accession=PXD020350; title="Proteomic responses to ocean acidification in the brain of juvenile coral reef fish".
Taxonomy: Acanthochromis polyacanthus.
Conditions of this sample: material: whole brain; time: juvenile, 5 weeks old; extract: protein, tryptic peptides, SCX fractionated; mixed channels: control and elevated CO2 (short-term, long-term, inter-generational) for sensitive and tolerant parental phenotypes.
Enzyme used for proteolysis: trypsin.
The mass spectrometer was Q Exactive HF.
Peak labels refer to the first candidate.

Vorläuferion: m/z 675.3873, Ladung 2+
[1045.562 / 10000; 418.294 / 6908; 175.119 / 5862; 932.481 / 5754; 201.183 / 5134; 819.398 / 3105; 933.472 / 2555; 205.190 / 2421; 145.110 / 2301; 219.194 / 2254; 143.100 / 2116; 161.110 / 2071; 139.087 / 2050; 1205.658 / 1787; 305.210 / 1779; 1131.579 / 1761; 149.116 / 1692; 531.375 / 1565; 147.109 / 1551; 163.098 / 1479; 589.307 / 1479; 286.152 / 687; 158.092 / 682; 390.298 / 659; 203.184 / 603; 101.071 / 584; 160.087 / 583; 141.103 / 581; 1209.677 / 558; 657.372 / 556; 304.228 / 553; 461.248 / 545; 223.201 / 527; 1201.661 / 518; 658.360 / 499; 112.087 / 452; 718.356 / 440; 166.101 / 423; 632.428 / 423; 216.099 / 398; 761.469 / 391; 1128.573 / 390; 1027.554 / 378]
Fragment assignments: y1 +R = 175.12, y4 +ASQ = 461.25, y5 +Q = 589.31, y6 +E = 718.36, y7 +T = 819.40, y8 +I = 932.48, b1 +[iTRAQ8plex]-L = 418.29, b2 +I = 531.38, b3 +T = 632.43, b4 +E = 761.47, y1-NH3 = 158.09, y2-NH3 = 286.15, a1 = 390.30, imm Q = 101.07, imm R-NH3 = 112.09, tag ion = 305.21
Peptide call: [iTRAQ8plex]-LITEQASQR (99%)
PTMs: an iTRAQ 8-plex tag on the N-terminus | Calculated monoisotopic mass: 1348.7617 Da | Mass error: -1.2 ppm | Matched intensity: 41% | Bond coverage: 6 of 8 | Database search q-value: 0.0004